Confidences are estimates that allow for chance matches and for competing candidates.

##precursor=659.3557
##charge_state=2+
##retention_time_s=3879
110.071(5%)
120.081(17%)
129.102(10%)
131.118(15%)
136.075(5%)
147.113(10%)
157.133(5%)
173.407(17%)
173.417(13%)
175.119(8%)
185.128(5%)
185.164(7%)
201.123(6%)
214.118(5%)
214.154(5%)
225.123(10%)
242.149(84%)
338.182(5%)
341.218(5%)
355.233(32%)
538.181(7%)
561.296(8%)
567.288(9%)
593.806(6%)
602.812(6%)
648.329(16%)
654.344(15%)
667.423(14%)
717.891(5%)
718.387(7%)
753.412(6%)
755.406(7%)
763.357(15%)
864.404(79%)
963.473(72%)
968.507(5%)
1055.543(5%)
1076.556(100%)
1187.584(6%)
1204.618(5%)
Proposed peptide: IQIVTDSASVER (prob. 99%)
Explained intensity: 70%; Species: Homo sapiens; Order not shown by the fragments: A8-E11
Annotation:
175.119 y1
201.123 internal VT
214.154 a2
225.123 b2-NH3
242.149 b2
341.218 internal QIV
355.233 b3
561.296 y5
593.806 y11-H2O^2
602.812 y11^2
648.329 y6
763.357 y7
864.404 y8
963.473 y9
1076.556 y10
1187.584 y11-NH3
1204.618 y11

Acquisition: Sample source (organism): Homo sapiens. Protein digestion was performed with trypsin. MS/MS on Orbitrap Fusion, fragmentation by HCD.